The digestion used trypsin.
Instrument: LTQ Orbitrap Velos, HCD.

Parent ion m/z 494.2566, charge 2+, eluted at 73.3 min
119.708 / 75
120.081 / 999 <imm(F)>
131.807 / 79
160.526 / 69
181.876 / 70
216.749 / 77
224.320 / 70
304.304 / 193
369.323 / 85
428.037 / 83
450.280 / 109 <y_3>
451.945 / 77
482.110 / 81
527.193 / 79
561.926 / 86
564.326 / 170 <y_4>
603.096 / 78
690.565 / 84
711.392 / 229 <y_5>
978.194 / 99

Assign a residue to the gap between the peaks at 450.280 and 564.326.
Subtraction gives 114.046, which matches the residue mass of asparagine (N) (114.043).

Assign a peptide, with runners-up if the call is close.
(ac)-SFFNFRK (secure)

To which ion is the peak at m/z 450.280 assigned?
The signal at m/z 450.280 is annotated y_3: the last 3 residues (FRK), charge 1+.

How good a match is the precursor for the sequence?
The calculated value is m/z 494.2560, and the resulting error is +1.3 ppm.